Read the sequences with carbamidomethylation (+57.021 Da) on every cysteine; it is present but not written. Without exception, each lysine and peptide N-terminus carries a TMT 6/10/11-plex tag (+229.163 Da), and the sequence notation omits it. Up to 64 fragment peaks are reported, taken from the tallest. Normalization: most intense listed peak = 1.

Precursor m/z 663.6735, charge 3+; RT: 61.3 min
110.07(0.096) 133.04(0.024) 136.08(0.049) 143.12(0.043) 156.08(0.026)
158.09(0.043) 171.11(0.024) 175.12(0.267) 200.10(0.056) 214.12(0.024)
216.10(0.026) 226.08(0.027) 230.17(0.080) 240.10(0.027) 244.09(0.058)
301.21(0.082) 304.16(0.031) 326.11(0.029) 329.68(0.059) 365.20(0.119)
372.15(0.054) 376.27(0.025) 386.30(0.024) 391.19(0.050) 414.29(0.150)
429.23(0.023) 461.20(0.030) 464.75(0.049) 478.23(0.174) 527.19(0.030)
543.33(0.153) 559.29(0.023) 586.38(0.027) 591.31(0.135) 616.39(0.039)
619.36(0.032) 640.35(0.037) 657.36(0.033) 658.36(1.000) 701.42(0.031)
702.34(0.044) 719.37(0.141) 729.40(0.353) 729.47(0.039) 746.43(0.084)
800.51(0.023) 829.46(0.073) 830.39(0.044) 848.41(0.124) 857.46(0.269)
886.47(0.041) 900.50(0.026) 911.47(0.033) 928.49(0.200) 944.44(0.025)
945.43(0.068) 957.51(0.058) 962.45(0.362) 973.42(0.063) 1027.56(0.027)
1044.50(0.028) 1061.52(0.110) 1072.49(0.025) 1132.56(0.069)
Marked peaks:
ion	m/z
internal AV-CO	143.12
y1-NH3	158.09
internal AV	171.11
y1	175.12
internal AQ	200.10
internal VN	214.12
internal NE-CO	216.10
internal NE-H2O	226.08
tag ion	230.17
internal NE	244.09
b1	301.21
y2	304.16
internal NEQ	372.15
a2	386.30
y3	391.19
b2	414.29
y4-NH3	461.20
y4	478.23
b3	543.33
y5	591.31
b4-H2O	640.35
b4	658.36
y6-NH3	702.34
y6	719.37
b5	729.40
a6	829.46
y7	848.41
b6	857.46
a7	900.50
b7-NH3	911.47
b7	928.49
y8-H2O	944.44
y8-NH3	945.43
y8	962.45
b8	1027.56
y9-NH3	1044.50
y9	1061.52
y10	1132.56
Best match: ALEDAQAVNEQLSSER, very strong
PTMs: only the fixed ones
Calculated monoisotopic mass: 1988.0014 Da
Share of listed intensity explained: 80%
Cleavages seen: 15 of 15
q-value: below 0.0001
Protein: Centrosomal protein of 131 kDa (CEP131, Q9UPN4)
Protein positions: 978-993
Protein's organism: Homo sapiens
Observed mass: 1987.999 Da
Order not fixed by the main ion series: none

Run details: The biological source of the sample is Homo sapiens. Conditions of this sample: strain: HEK293; material: cell lysate; treatment: anti-myc co-immunoprecipitation (PMP22 bait); extract: anti-myc immunoprecipitate; method: TMT 6-plex, MudPIT LC-MS/MS. Proteolysis: trypsin. For these spectra the fragmentation method was HCD.